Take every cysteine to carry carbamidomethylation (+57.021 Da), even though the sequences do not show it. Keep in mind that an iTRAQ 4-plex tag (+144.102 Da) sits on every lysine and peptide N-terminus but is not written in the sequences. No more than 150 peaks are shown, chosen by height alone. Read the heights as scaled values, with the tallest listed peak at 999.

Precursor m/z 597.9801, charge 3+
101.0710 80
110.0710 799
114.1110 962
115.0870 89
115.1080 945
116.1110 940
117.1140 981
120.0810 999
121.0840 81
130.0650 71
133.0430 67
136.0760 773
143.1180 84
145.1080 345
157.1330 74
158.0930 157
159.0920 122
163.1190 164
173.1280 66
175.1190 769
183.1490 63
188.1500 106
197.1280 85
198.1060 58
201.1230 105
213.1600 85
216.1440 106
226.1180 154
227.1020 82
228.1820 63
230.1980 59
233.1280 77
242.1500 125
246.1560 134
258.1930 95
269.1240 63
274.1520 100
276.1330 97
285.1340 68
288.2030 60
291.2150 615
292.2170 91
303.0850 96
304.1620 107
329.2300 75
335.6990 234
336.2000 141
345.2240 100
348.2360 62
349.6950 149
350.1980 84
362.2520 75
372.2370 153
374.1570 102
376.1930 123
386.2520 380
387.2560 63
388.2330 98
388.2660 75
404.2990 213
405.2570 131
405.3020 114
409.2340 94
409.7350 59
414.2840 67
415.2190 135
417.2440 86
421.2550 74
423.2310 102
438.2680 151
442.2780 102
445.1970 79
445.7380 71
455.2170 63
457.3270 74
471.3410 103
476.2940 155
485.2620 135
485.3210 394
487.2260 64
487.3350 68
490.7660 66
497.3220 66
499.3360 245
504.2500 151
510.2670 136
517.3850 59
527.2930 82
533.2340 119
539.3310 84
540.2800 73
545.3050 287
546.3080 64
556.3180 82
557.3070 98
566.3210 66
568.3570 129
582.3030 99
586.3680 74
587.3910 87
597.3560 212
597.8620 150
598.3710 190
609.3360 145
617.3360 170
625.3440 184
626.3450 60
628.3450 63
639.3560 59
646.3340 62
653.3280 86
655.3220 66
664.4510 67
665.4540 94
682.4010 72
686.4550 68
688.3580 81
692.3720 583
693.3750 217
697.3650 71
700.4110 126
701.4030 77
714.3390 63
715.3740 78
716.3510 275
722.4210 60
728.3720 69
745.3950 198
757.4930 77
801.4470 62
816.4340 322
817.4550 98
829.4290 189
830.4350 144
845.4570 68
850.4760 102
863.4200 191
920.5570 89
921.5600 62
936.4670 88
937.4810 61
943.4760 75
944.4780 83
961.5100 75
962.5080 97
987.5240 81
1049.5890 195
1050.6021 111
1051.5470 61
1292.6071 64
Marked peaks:
120.0810 → imm(F)
117.1140 → reporter ion
114.1110 → reporter ion
115.1080 → reporter ion
116.1110 → reporter ion
175.1190 → y1
145.1080 → whole tag
816.4340 → y8
716.3510 → b6
745.3950 → y7
863.4200 → b7
617.3360 → y6
158.0930 → y1-17
504.2500 → y5
246.1560 → b1
376.1930 → y4
442.2780 → b3
556.3180 → b5
688.3580 → a6
121.0840 → imm(F) M+1
101.0710 → imm(Q)
728.3720 → y7-17
133.0430 → imm(C(cam))
414.2840 → a3
487.2260 → y5-17
Top hit: TPVGGCFLAQLQSGGR (0.99)
Mods: only the fixed ones
Calculated monoisotopic mass: 1790.9219 Da
Matched intensity: 35%
Backbone bonds with an ion: 11 of 15
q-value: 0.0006
Protein match: Integrin alpha-IIb (Itga2b, Q9QUM0)
Measured neutral mass: 1790.918 Da
Order not shown by the fragments: P2-V3, S13-G15

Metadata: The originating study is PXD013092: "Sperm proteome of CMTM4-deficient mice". Species of origin: Mus musculus. Conditions of this sample: material: sperm; itraq mix: Cmtm4 knockout and wild type. The proteins had been digested by trypsin. The instrument used was Q Exactive.